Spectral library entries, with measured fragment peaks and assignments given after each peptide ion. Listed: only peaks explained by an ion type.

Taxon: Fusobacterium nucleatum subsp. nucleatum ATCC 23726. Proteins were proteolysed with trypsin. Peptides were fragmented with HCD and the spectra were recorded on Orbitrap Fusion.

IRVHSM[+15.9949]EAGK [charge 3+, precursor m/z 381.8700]
	110.071 [37] (imm. H)
	129.102 [100] (y1-H2O)
	130.086 [24] (y1-NH3)
	147.113 [23] (y1)
	186.124 [8] (y2-H2O)
	204.134 [9] (y2)
	253.166 [12] (b2-NH3)
	253.664 [20] (b4 2+)
	275.171 [10] (y3)
	297.180 [15] (b5 2+)
	341.264 [9] (a3)
	361.694 [13] (b6-H2O 2+)
	506.323 [9] (b4)
	575.342 [8] (b5-H2O)
Reliability: 0.99

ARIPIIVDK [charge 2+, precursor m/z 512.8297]
	129.102 [79] (y1-H2O)
	130.086 [79] (y1-NH3)
	147.113 [100] (y1)
	211.119 [19] (b2-NH3)
	228.146 [14] (b2)
	244.130 [12] (y2-H2O)
	262.140 [64] (y2)
	341.230 [20] (b3)
	361.209 [16] (y3)
	523.372 [28] (a5)
	551.368 [96] (b5)
	636.457 [56] (a6)
	664.452 [94] (b6)
	735.525 [45] (a7)
	763.520 [22] (b7)
	878.547 [37] (b8)
Reliability: 0.99

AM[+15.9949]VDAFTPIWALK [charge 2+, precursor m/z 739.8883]
	129.102 [26] (y1-H2O)
	130.086 [14] (y1-NH3)
	147.113 [26] (y1)
	155.082 [21] (b2-CH4SO)
	159.092 [22] (imm. W)
	219.080 [100] (b2)
	260.197 [21] (y2)
	286.140 [15] (int(VDA))
	331.235 [24] (y3)
	397.225 [23] (int(PIW))
	468.262 [45] (int(PIWA))
	517.314 [47] (y4)
	581.346 [14] (int(PIWAL))
	727.452 [61] (y6)
	828.500 [25] (y7)
	975.567 [16] (y8)
	1046.605 [13] (y9)
	1161.631 [19] (y10)
Reliability: 0.99

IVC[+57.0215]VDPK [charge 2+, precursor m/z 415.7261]
	101.107 [4] (imm. K)
	129.102 [22] (y1-H2O)
	130.086 [9] (y1-NH3)
	133.043 [12] (imm. C(cam))
	147.113 [27] (y1)
	185.165 [32] (a2)
	213.160 [6] (b2)
	226.155 [17] (y2-H2O)
	244.166 [100] (y2)
	359.193 [3] (y3)
	375.134 [20] (int(C[+57.0215]VD))
	474.202 [3] (int(VC[+57.0215]VD))
	618.292 [7] (y5)
	717.361 [4] (y6)
Reliability: 0.99

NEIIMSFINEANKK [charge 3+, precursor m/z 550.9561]
	199.181 [100] (int(II-CO))
	207.113 [21] (int(SF-CO))
	216.098 [67] (a2)
	217.137 [45] (int(IM-CO))
	226.083 [33] (b2-H2O)
	227.176 [61] (int(II))
	228.135 [19] (int(IN))
	235.108 [14] (int(SF))
	244.093 [76] (b2)
	245.132 [14] (int(IM))
	357.178 [40] (b3)
	389.252 [19] (y3)
	460.289 [25] (y4)
	525.784 [28] (y9 2+)
	589.332 [20] (y5)
	591.304 [26] (y10 2+)
	686.350 [23] (y6-NH3)
	703.376 [85] (y6)
	816.460 [47] (y7)
	963.529 [24] (y8)
	1050.561 [71] (y9)
	1181.601 [40] (y10)
Reliability: 0.99